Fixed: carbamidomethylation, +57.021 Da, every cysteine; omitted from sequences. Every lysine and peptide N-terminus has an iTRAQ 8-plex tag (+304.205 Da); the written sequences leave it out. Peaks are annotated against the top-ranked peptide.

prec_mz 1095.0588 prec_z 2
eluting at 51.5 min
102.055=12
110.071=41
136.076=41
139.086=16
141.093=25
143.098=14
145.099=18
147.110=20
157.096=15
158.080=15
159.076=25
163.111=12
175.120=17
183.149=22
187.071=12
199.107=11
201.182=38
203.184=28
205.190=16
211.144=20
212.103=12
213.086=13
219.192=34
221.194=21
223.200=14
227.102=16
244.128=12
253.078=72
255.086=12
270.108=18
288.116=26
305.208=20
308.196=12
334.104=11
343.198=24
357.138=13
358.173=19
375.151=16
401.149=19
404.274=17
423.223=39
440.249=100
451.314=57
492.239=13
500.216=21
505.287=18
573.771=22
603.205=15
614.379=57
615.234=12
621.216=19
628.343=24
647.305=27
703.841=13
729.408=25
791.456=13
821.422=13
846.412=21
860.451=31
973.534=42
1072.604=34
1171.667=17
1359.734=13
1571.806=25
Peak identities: y3 (343.198), y4 (440.249), b2 (505.287), b5 (846.412), b8++ (647.305), b9++ (703.841), y4-NH3 (423.223), int. PPL (308.196), immonium E (102.055), immonium H (110.071), immonium Y (136.076)
Interpretation: AEPEDHYFLLTEPPLN
Certainty: 0.65
Alternative assignments: another sequence or form, 0.35
Observed mass: 2188.103 Da

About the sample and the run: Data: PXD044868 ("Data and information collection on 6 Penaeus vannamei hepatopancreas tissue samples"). Source organism: Penaeus vannamei. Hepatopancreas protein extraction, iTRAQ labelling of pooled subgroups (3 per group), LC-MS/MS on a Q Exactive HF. Sample conditions: material: hepatopancreas; treatment: white spot syndrome virus infection; time: 12 h post infection. Proteins were proteolysed with trypsin. Mass spectrometer used: Q Exactive HF.